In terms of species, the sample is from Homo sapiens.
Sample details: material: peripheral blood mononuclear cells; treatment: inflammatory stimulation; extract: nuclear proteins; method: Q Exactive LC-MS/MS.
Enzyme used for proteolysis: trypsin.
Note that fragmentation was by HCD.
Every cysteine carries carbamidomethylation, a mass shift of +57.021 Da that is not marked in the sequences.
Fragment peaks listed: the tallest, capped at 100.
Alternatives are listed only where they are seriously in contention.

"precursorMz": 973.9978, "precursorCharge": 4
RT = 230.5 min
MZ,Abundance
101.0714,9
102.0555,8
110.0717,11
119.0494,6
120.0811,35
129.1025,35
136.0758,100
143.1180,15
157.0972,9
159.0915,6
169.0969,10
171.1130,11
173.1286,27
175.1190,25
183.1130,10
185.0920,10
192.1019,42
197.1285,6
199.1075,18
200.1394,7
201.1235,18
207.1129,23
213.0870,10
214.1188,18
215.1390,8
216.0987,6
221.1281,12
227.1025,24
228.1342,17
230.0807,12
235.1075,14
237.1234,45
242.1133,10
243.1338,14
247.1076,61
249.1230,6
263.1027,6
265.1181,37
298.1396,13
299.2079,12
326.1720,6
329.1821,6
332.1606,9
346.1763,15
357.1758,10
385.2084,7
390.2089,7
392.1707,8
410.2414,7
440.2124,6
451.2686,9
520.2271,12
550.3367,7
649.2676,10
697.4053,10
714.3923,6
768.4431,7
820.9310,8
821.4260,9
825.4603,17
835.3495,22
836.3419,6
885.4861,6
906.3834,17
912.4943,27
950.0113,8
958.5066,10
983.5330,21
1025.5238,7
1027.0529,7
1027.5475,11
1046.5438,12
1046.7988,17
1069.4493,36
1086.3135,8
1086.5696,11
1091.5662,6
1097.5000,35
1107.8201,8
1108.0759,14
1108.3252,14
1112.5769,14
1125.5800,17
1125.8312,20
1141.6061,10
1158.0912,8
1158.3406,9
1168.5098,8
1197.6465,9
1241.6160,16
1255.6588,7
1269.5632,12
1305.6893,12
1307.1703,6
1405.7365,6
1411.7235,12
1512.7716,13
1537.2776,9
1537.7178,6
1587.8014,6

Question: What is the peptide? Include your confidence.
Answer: YTVGGLETFDSLTDLVEHFKKTGIEEASGAFVYLR
P(correct): 0.99

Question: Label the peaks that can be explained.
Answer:
  102.0555 immonium E
  110.0717 immonium H
  120.0811 immonium F
  136.0758 immonium Y
  175.1190 y1
  214.1188 VGG internal
  216.0987 ASG internal
  228.1342 GGL internal
  237.1234 a2
  247.1076 b2-H2O
  265.1181 b2
  346.1763 b3-H2O
  357.1758 GGLE internal
  451.2686 y3
  550.3367 y4
  697.4053 y5
  768.4431 y6
  820.9310 y15 2+
  821.4260 y15 2+ iso1
  825.4603 y7
  912.4943 y8
  950.0113 y17-NH3 2+
  958.5066 y17 2+
  983.5330 y9
  1027.0529 y18 2+
  1027.5475 y18 2+ iso1
  1091.5662 y19 2+
  1112.5769 y10
  1197.6465 y21 2+
  1241.6160 y11
  1305.6893 y23 2+
  1405.7365 y25 2+
  1411.7235 y13
  1512.7716 y14

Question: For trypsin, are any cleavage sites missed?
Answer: The chain stayed uncut after K20 and K21, which makes 2.

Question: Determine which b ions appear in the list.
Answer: b2.